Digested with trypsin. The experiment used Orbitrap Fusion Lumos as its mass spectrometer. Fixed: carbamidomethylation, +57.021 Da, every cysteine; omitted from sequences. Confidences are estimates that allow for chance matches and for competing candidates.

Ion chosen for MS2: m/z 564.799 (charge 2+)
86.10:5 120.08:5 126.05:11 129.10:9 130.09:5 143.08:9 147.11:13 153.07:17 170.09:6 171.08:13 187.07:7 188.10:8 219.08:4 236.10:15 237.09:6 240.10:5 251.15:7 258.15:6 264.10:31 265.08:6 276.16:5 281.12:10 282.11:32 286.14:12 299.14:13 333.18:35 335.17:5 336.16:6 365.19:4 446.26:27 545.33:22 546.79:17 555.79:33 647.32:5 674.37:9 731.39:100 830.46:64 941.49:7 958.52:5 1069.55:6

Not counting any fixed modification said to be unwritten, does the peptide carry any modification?
Yes - acetylation on the N-terminus.

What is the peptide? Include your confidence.
- [+42.0106]-QQVGEVLGEK (85%)

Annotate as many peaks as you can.
731.39 -> y7 | 830.46 -> y8 | 333.18 -> y3 | 555.79 -> prec-H2O²⁺ | 282.11 -> b2-NH3 | 446.26 -> y4 | 545.33 -> y5 | 147.11 -> y1 | 299.14 -> b2 | 171.08 -> b1 | 286.14 -> internal-VGE | 281.12 -> b2-H2O | 143.08 -> a1 | 129.10 -> y1-H2O | 674.37 -> y6 | 941.49 -> y9-NH3 | 187.07 -> internal-GE | 258.15 -> y2-H2O | 958.52 -> y9 | 86.10 -> imm(L/I) | 130.09 -> y1-NH3 | 276.16 -> y2

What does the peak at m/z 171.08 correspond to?
That's b1 at m/z 171.08, in other words the first residue (Q), charge 1+.

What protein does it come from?
Peptidylprolyl isomerase (CUC04_10135, A0A2G9ID54), residues 43 to 52 (other genes whose proteins hold it: 12).

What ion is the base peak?
Ion y7 is the peak at m/z 731.39: the last 7 residues (GEVLGEK), charge 1+.

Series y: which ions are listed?
y1, y2, y3, y4, y5, y6, y7, y8 and y9.